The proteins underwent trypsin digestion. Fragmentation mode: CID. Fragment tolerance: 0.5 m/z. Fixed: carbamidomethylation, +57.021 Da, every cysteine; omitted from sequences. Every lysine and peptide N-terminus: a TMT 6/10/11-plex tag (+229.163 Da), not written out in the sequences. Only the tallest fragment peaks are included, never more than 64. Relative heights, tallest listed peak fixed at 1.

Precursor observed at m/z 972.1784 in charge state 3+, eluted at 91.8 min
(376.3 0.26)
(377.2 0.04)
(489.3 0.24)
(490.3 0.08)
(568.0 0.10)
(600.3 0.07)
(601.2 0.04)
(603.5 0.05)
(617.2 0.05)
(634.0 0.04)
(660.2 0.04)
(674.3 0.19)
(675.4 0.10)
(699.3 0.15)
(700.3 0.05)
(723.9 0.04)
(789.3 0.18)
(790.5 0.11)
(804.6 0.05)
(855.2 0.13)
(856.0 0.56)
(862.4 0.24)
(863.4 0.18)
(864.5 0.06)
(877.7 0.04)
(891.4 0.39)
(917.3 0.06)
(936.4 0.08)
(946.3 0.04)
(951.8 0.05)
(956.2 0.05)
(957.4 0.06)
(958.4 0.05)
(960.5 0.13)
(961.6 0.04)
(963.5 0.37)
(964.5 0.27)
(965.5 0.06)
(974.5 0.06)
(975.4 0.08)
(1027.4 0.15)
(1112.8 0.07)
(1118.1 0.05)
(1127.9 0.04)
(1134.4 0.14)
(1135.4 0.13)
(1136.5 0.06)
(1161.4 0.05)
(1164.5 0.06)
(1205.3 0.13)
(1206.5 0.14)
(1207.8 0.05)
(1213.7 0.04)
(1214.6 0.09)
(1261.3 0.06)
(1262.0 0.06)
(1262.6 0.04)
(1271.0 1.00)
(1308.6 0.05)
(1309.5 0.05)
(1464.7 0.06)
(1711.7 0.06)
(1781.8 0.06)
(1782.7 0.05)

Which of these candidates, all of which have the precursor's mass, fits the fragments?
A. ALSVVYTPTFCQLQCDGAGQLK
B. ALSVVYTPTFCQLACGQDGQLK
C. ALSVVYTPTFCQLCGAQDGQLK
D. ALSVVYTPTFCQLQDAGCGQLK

Best fit: B

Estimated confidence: very strong
Peak labels:
ion	m/z
b14++	891.4
b7+	963.5
b7+ isotope	964.5
y1+	376.3
b6+	862.4
y2+	489.3
y4+	674.3
y5+	789.3
y16++	1027.4
b5+	699.3
y8+	1134.4
b13++	855.2
y5+ isotope	790.5
y4+ isotope	675.4
y8++	568.0
y2+ isotope	490.3
y7-NH3+	957.4
y7+	974.5
y6+	917.3
b10+	1308.6
y3+	617.2
b10+ isotope	1309.5
b5+ isotope	700.3
y1+ isotope	377.2
y11++	723.9
b20++	1213.7